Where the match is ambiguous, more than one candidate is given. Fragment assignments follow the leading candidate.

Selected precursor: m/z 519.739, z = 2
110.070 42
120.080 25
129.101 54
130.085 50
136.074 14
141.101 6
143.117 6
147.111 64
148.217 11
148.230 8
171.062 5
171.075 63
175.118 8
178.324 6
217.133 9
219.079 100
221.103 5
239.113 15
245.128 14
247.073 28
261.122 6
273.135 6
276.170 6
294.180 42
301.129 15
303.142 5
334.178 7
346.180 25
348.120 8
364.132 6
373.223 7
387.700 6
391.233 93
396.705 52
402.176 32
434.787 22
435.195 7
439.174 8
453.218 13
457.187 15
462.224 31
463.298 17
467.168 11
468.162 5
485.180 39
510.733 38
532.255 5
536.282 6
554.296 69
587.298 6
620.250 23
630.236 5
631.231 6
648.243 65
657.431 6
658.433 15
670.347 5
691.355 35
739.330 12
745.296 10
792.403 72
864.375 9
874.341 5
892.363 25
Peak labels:
| m/z | ion |
|---|---|
| 147.11 | y1 +K |
| 294.18 | y2 +F |
| 391.23 | y3 +P |
| 554.30 | y4 +Y |
| 691.36 | y5 +H |
| 346.18 | y5(2+) |
| 792.40 | y6 +T |
| 396.71 | y6(2+) |
| 462.22 | y7(2+) +M |
| 247.07 | b2 +DM |
| 348.12 | b3 +T |
| 485.18 | b4 +H |
| 648.24 | b5 +Y |
| 745.30 | b6 +P |
| 892.36 | b7 +F |
| 129.10 | y1-H2O |
| 130.09 | y1-NH3 |
| 276.17 | y2-H2O |
| 373.22 | y3-H2O |
| 536.28 | y4-H2O |
| 387.70 | y6-H2O(2+) |
| 453.22 | y7-H2O(2+) |
| 467.17 | b4-H2O |
| 630.24 | b5-H2O |
| 219.08 | a2 |
| 457.19 | a4 |
| 620.25 | a5 |
| 510.73 | precursor-H2O(2+) |
| 217.13 | int. PF-CO |
| 221.10 | int. TH-H2O |
| 239.11 | int. TH |
| 245.13 | int. PF |
| 261.12 | int. YP |
| 273.14 | int. HY-CO |
| 301.13 | int. HY |
| 402.18 | int. THY |
| 110.07 | Imm-H |
| 120.08 | Imm-F |
| 136.07 | Imm-Y |
Sequence: DMTHYPFK
Conf.: near certain
Mods: none
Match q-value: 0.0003
Precursor neutral mass: 1037.463 Da
Stretches of unproven order: none

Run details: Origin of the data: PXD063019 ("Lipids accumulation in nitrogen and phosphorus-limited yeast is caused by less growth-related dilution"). Species in the dataset: Yarrowia lipolytica and Rhodotorula toruloides. Recorded for this sample: strain: IFO0880; material: cells; method: label-free data-dependent acquisition, Orbitrap Fusion Lumos. Peptides were produced with trypsin as the protease. The data were collected using HCD fragmentation.